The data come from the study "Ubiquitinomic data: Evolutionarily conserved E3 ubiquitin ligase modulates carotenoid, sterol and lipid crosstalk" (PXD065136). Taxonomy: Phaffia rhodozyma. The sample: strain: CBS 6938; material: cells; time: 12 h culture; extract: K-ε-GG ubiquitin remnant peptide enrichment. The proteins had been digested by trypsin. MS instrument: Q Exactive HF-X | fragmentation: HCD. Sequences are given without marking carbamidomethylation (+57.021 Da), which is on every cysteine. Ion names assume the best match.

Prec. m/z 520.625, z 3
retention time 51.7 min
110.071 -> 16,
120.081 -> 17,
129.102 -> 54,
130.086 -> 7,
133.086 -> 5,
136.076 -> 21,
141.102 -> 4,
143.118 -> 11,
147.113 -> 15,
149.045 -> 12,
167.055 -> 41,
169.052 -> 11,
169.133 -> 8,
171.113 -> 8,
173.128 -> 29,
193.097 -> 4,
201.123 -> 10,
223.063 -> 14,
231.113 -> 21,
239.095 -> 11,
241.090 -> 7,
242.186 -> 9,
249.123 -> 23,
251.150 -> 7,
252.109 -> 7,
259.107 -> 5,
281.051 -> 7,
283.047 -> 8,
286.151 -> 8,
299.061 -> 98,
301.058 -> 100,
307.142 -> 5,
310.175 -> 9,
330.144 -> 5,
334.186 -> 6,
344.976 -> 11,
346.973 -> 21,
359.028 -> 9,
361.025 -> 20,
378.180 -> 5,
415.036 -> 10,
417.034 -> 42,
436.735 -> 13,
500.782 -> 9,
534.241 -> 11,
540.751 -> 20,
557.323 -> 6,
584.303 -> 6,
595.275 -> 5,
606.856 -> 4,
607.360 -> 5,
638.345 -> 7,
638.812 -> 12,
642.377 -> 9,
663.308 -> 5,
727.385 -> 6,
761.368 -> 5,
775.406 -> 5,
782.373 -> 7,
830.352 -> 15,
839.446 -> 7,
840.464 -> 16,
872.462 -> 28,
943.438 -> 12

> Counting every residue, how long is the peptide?
13 residues.

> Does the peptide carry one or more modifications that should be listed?
Negative.

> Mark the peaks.
110.071 → imm. H
120.081 → imm. F
129.102 → y1-H2O
130.086 → y1-NH3
136.076 → imm. Y
147.113 → y1
249.123 → a2
259.107 → b2-H2O
310.175 → y2
330.144 → b3-H2O
436.735 → y7^2
500.782 → y8^2
557.323 → y9^2
606.856 → y10^2
607.360 → y10^2+i
638.345 → y5
642.377 → y11^2
775.406 → y6
872.462 → y7

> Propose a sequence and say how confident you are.
1. EFAVLKPHNTIYK - 99%

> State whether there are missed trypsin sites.
No missed sites.

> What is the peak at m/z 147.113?
m/z 147.113 is identified as y1, representing the last residue (K), charge 1+.

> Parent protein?
Prefoldin subunit 6, KE2 family (A0A0F7SR19), residues 48 to 60.